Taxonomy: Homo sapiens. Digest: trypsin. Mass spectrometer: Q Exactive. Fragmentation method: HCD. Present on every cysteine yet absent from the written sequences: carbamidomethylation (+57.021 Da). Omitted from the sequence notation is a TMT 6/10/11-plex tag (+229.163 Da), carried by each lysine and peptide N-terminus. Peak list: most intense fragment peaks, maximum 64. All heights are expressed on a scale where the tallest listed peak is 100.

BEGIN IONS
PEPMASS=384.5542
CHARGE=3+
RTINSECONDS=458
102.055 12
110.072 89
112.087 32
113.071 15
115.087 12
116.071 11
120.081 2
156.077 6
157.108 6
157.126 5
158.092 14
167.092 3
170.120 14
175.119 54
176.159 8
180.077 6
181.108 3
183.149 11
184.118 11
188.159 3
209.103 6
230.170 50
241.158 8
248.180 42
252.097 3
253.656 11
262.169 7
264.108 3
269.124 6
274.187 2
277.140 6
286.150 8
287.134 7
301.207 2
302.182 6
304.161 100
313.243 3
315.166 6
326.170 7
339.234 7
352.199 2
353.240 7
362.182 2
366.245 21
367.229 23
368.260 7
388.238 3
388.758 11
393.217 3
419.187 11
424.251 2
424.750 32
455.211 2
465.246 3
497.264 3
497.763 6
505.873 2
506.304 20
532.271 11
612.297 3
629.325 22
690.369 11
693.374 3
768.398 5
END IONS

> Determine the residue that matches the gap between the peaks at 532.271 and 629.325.
Peak-to-peak difference 97.054; matches proline (P), residue mass 97.053.

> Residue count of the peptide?
Residue count: 7.

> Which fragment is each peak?
ion	m/z
y(1) +R	175.12
y(2) +E	304.16
y(3) +D	419.19
y(4) +L	532.27
y(5) +P	629.33
y(5) 2+	315.17
y(6) 2+ +R	393.22
b(1) +H	367.23
b(1) 2+	184.12
b(2) 2+ +R	262.17
b(5) 2+ +PLD	424.75
y(1)-H2O	157.11
y(1)-NH3	158.09
y(2)-H2O	286.15
y(2)-NH3	287.13
y(5)-NH3	612.30
y(6)-NH3	768.40
b(2)-NH3	506.30
b(2)-NH3 2+	253.66
b(3)-NH3 2+	302.18
a(1)	339.23
internal-PLD	326.17
internal-PLDE	455.21
imm E	102.06
imm H	110.07
imm R-NH3	112.09
cleaved tag	230.17

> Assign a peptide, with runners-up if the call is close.
HRPLDER
Probability: 0.99

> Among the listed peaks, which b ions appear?
b1, b2 and b5.

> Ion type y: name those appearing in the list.
y1, y2, y3, y4, y5 and y6.